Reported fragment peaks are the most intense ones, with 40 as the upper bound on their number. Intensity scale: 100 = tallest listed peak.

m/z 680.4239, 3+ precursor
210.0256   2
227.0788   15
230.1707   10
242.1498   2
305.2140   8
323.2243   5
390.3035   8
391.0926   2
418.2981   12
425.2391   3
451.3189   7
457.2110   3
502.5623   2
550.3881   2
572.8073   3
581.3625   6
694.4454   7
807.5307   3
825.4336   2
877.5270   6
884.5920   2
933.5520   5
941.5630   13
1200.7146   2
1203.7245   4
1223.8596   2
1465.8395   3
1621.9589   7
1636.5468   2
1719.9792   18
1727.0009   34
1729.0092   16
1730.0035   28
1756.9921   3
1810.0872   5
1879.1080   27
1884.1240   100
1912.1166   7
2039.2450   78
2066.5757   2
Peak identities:
451.3189  y1 +K(tmtpro)
550.3881  y2 +V
877.5270  y5 +PET
1621.9589  y11
418.2981  b1 +(tmtpro)-I
581.3625  b2 +Y
694.4454  b3 +I
807.5307  b4 +L
390.3035  a1
2039.2450  p
305.2140  whole tag
First choice: (tmtpro)-IYILQARPETVK(tmtpro)
Match confidence: very likely, 90%
Theoretical neutral mass: 2038.2436 Da
Error: +3.1 ppm
Share of listed intensity explained: 31%
Residues the ladder does not order: Q5-R7, P8-T10

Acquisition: Proteins were digested with trypsin. Spectrometer: Orbitrap Exploris 480. Fragment m/z values are singly charged equivalents where a charge could be assigned, and as recorded otherwise.